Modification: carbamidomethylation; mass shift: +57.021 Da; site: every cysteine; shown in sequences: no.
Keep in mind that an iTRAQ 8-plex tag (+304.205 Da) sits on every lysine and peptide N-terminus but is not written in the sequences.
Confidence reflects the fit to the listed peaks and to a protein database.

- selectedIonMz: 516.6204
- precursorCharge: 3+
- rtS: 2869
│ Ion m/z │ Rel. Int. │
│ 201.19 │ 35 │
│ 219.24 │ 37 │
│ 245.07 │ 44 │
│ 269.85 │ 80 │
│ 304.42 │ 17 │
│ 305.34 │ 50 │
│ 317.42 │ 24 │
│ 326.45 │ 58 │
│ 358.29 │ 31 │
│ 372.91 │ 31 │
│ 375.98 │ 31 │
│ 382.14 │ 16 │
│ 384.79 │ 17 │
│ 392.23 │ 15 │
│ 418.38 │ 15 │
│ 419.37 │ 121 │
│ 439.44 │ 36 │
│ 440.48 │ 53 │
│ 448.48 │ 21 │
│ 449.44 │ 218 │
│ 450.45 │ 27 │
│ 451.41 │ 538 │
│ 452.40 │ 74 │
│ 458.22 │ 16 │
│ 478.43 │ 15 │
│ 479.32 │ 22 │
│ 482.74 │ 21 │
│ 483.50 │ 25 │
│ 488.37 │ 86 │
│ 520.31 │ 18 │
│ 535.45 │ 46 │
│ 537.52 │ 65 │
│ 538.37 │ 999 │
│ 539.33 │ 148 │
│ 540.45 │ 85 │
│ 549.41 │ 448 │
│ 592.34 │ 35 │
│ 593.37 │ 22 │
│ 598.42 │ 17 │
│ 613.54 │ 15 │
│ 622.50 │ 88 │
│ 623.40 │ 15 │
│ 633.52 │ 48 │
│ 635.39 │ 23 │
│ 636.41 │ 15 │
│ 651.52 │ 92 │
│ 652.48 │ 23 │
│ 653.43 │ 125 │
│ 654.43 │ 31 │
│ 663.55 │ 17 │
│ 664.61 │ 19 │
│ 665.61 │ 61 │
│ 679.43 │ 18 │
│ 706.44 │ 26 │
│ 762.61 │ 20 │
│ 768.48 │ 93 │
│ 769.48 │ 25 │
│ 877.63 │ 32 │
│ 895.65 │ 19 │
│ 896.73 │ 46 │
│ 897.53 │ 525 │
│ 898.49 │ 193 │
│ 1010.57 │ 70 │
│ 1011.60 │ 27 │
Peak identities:
y1 +K	451.41
y2 +S	538.37
y2^2	269.85
y3 +L	651.52
y3^2	326.45
y5^2 +DE	448.48
b1 +N	419.37
b3 +SF	653.43
b4 +D	768.48
b5 +E	897.53
b5^2	449.44
b6 +L	1010.57
b7^2 +S	549.41
y3-H2O	633.52
b2-H2O	488.37
b3-H2O	635.39
y1 M+1	452.40
y2 M+1	539.33
y3 M+1	652.48
b3 M+1	654.43
b4 M+1	769.48
b5 M+1	898.49
b6 M+1	1011.60
Candidate peptides: {"NSFDELSK": "99%"}
Modifications: only the fixed ones | Formula: C54[13C]14H110N16[15N]2O22 | Theoretical neutral mass: 1546.8452 Da | Precursor error: -3.8 ppm | Share of listed intensity explained: 76% | Neutral mass: 1546.839 Da

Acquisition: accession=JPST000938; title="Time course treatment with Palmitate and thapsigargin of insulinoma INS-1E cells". Derived from Rattus rattus. Digestion enzyme: trypsin. Setup: LTQ Orbitrap Velos, CID. Fragment m/z values are accurate only to about 0.5.